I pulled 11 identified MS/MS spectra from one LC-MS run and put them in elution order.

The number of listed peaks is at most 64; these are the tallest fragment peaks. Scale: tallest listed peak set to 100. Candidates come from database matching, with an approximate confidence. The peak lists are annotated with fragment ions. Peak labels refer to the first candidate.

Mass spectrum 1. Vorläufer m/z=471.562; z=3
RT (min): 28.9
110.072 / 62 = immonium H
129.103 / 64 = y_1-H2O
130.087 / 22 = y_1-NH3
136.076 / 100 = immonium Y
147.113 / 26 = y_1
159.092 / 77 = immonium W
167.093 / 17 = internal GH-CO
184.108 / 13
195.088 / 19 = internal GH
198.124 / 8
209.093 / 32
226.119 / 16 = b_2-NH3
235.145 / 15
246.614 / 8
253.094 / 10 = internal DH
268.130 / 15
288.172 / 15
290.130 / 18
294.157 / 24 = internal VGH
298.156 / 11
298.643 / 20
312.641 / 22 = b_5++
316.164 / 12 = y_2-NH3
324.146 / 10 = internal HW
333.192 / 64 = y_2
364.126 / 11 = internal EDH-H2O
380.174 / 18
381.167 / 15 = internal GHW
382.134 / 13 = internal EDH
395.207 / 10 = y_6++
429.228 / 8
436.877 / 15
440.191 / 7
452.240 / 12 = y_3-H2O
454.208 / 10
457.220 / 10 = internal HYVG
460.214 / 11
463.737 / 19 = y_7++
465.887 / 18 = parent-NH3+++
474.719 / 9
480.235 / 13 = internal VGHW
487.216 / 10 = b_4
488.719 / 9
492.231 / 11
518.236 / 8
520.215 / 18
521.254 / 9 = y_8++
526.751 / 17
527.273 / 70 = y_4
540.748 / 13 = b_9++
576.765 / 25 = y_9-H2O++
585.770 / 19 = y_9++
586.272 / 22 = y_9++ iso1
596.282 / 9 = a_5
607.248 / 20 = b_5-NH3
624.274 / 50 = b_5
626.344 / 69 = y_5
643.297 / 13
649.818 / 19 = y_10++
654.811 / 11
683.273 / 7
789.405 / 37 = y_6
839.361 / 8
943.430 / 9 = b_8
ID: NKEDHYVGHWK (firm, 99%)
Theoretical neutral mass: 1411.6633 Da
Cleavages seen: 10 of 10
Taxon: Homo sapiens

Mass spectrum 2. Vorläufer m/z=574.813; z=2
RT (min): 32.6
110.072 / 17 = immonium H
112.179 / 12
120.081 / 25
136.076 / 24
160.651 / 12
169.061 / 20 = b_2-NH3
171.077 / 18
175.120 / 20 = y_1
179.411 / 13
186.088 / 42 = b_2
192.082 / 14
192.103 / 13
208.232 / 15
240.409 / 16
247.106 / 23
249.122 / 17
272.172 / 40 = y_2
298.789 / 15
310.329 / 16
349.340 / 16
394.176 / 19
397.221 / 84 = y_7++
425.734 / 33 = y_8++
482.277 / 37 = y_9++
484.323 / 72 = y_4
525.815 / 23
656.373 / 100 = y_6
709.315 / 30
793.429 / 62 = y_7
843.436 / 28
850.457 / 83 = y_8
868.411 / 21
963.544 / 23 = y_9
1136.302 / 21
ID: GQLGHGDVLPR (firm, 99%)
Theoretical neutral mass: 1147.6098 Da
Cleavages seen: 7 of 10
Taxon: Homo sapiens

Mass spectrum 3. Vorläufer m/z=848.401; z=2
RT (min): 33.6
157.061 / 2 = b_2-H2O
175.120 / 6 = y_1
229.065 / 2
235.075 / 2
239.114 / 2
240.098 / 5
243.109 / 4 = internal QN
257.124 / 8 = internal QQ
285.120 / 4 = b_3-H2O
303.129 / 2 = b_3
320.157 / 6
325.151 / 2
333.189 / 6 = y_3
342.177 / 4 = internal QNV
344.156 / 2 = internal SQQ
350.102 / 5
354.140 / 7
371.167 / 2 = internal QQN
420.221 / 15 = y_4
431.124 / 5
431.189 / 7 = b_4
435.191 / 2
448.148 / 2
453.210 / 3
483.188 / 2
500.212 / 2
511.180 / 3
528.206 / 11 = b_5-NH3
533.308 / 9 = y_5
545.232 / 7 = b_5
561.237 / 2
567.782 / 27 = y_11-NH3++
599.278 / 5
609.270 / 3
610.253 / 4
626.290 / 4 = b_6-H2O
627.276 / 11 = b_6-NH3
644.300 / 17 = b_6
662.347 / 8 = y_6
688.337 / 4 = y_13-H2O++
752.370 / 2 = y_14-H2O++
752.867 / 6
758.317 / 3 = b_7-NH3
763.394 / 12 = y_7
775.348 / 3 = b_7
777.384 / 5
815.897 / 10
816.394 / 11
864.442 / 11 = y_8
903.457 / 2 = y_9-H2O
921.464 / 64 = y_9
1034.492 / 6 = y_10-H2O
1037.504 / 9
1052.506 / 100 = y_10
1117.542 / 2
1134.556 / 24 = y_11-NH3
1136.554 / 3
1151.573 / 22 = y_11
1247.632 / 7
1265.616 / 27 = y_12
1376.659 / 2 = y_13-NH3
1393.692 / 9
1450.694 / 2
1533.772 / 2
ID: SSQQNVMGTTEISSAR (firm, 99%)
Theoretical neutral mass: 1694.7894 Da
Cleavages seen: 12 of 15
Taxon: Homo sapiens

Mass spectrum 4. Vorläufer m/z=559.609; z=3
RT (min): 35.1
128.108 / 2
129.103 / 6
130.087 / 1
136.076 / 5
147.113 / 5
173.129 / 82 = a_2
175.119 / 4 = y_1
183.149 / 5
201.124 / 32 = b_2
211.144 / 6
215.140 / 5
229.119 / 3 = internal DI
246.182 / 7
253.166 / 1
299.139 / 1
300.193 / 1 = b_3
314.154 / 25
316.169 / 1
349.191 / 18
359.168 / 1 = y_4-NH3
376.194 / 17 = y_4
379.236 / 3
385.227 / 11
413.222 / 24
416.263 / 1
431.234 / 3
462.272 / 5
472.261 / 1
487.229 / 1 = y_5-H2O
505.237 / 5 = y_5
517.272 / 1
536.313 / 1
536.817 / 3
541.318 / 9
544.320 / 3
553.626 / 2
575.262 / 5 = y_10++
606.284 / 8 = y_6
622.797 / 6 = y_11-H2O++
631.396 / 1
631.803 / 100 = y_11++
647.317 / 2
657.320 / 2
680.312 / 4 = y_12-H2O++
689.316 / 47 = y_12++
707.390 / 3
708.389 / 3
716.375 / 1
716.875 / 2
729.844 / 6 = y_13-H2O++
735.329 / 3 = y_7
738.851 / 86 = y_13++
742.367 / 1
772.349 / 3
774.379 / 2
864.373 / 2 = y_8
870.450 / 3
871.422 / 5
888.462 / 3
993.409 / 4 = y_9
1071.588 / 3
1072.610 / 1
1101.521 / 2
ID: SLVDIREEETEGGSR (firm, 99%)
Theoretical neutral mass: 1675.8013 Da
Cleavages seen: 11 of 14
Taxon: Homo sapiens

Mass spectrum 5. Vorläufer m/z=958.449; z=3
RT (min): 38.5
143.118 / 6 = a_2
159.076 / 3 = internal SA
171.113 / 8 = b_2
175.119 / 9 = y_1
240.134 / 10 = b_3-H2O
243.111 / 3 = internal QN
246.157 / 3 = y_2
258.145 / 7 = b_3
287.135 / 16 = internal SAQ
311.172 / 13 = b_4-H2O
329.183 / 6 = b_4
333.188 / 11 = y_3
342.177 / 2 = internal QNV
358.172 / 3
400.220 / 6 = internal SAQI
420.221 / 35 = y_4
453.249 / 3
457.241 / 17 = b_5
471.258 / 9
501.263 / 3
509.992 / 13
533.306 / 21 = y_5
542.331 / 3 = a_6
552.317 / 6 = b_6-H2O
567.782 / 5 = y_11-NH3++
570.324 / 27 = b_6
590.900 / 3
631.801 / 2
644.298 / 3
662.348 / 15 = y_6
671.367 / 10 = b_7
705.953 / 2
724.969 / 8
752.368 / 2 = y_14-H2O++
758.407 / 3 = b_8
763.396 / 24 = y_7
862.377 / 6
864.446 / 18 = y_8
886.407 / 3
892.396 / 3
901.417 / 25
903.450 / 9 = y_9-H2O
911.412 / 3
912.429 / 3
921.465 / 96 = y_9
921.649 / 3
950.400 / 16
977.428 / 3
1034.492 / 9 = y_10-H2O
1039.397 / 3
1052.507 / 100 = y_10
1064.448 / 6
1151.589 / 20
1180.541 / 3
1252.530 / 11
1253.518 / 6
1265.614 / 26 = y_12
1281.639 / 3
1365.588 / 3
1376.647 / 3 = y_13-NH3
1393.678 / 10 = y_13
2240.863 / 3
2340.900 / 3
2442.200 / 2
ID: AVSAQITSSDAM(ox)SSQQNVMGTTEISSAR (firm, 99%)
Theoretical neutral mass: 2872.3179 Da
Cleavages seen: 19 of 27
Taxon: Homo sapiens

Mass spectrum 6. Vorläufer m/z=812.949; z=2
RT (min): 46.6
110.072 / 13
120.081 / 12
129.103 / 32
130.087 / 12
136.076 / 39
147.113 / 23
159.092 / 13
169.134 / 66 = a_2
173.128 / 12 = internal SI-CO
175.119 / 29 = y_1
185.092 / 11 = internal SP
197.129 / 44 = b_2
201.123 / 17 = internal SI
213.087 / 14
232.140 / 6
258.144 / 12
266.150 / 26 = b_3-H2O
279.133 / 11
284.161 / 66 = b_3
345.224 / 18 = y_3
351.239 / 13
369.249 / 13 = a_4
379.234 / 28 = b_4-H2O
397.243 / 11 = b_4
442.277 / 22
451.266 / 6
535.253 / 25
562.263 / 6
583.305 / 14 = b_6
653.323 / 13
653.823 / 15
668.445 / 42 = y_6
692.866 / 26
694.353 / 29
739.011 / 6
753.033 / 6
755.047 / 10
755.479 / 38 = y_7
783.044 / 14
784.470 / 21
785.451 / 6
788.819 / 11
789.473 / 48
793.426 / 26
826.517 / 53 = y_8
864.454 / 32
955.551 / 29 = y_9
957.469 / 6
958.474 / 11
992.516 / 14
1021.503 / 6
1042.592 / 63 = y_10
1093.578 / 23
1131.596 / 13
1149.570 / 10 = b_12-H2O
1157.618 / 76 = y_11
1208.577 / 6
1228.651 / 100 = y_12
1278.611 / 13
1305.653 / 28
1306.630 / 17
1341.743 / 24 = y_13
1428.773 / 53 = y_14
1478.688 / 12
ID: PVSIADSEASPLLAVR (firm, 99%)
Theoretical neutral mass: 1623.8832 Da
Cleavages seen: 11 of 15
Taxon: Homo sapiens

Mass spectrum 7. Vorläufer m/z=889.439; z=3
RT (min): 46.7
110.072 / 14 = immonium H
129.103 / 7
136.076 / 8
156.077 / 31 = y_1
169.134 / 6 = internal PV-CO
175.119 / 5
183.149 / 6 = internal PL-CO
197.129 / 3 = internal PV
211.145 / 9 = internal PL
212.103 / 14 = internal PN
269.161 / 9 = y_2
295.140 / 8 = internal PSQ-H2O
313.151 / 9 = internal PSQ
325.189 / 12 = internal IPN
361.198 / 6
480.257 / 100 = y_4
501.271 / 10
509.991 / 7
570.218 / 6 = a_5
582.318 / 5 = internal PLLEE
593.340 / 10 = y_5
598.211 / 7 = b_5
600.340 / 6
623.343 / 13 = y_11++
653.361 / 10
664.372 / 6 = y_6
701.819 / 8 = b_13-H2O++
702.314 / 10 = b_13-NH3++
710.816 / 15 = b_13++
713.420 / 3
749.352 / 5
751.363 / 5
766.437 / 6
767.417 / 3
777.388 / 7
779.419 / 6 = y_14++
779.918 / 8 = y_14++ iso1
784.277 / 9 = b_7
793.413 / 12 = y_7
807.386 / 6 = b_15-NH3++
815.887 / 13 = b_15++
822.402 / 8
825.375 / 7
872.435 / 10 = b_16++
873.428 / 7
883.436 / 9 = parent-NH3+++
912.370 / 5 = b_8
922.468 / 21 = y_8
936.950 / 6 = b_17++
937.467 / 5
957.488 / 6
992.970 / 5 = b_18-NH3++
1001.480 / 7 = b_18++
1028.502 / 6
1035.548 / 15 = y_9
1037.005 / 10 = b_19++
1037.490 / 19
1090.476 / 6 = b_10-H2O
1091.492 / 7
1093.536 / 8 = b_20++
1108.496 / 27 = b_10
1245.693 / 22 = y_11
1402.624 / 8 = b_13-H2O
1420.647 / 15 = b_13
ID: EDSEHGEKPVPSQPLLEEAIPNLH via the M+1 peak (good, 90%)
Theoretical neutral mass: 2664.3031 Da
Cleavages seen: 13 of 23
Taxon: Homo sapiens

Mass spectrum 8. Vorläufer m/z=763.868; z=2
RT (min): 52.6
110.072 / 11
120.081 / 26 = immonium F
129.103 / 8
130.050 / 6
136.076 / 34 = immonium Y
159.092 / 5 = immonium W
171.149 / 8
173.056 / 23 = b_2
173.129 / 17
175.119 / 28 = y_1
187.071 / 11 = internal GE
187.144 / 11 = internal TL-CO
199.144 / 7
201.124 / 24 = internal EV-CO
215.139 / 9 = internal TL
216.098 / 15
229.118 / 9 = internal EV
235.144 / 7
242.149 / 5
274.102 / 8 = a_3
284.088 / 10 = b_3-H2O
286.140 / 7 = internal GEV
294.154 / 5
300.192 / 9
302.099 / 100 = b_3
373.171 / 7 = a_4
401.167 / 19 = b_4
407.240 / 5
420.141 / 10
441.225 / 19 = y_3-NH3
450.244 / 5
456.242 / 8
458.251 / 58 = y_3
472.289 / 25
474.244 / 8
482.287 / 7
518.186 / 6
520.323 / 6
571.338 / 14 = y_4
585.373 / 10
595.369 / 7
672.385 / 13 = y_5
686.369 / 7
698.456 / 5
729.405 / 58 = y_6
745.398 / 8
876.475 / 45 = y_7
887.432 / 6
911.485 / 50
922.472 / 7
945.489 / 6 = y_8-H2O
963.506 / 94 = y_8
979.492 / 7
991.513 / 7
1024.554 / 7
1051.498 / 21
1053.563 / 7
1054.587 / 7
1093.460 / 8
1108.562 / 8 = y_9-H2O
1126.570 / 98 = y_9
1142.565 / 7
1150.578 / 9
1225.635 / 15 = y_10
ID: DGEVYSFGTLPWR (firm, 99%)
Theoretical neutral mass: 1525.7201 Da
Cleavages seen: 10 of 12
Taxon: Homo sapiens

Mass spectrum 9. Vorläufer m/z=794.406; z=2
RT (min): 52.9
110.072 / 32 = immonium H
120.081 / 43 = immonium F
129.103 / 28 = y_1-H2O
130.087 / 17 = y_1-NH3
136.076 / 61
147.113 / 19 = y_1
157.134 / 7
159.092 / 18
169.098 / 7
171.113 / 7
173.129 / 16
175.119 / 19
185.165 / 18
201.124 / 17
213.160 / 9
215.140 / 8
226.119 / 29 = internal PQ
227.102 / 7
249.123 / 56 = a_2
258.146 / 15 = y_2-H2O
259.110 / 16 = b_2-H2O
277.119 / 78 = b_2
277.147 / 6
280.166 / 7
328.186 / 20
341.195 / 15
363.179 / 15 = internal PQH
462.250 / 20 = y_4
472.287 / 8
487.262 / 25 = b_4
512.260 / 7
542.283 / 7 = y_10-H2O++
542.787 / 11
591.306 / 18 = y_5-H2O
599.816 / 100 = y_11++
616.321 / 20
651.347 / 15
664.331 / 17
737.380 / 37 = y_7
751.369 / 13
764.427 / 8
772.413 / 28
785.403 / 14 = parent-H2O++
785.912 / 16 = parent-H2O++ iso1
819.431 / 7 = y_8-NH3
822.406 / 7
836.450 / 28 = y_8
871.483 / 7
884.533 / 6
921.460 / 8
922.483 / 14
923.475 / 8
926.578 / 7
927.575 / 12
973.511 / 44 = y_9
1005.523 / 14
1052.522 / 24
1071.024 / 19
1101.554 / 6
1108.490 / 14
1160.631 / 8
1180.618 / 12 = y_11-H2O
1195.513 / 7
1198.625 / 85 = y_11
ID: EFIPQHVGAFSVEK (good, 90%)
Theoretical neutral mass: 1586.8093 Da
Cleavages seen: 8 of 13
Taxon: Homo sapiens

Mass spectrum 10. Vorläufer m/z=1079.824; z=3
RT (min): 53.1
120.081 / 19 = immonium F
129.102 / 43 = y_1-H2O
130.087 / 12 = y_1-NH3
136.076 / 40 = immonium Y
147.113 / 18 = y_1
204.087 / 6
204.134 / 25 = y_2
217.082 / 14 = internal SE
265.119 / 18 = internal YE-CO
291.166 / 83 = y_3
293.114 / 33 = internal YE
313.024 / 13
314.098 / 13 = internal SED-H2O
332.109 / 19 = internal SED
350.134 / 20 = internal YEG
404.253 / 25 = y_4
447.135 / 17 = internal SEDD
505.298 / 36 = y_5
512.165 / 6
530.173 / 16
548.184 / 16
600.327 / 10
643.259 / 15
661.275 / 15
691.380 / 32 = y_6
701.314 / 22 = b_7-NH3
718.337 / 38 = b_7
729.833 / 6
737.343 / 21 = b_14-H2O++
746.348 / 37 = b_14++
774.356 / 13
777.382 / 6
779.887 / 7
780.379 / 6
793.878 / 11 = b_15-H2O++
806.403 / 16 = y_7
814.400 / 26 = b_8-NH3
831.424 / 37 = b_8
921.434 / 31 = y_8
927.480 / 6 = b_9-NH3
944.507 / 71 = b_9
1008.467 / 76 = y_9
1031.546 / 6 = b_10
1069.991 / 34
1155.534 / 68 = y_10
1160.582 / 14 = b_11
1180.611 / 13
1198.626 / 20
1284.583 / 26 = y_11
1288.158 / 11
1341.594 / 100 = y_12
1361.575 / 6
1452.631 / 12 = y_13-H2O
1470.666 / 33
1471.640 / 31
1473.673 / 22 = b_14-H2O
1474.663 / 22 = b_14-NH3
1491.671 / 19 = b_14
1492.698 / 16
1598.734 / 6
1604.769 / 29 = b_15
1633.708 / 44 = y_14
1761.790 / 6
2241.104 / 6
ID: KMMGNGVLLSEDDTIYEGEFSDDWTLSGK (firm, 99%)
Theoretical neutral mass: 3236.4530 Da
Cleavages seen: 19 of 28
Taxon: Homo sapiens

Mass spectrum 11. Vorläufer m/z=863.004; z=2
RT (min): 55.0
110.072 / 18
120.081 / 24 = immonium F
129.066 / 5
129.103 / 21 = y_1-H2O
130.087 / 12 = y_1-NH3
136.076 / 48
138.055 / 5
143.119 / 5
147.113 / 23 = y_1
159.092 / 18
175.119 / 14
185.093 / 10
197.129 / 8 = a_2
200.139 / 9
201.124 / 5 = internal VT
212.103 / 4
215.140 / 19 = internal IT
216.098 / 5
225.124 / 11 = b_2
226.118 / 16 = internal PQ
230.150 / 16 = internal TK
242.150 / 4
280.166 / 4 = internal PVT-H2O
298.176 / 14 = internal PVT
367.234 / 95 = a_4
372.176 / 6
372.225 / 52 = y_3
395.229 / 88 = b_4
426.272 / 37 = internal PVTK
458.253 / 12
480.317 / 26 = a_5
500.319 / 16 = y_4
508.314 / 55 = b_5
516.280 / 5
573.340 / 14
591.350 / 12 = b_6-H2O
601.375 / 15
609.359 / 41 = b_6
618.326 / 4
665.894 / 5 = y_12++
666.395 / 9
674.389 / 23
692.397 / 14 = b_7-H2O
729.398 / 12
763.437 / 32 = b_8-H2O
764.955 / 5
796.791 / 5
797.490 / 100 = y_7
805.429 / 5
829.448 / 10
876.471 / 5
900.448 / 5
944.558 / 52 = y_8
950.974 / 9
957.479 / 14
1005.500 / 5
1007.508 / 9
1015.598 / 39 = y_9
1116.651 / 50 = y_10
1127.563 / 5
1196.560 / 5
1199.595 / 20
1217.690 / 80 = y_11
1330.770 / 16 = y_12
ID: (pyro)-QLGLITTAFPVTKPQK (firm, 99%)
Theoretical neutral mass: 1723.9873 Da
Cleavages seen: 10 of 15
Taxon: Homo sapiens

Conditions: Derived from Homo sapiens. Peptide fragmentation: HCD.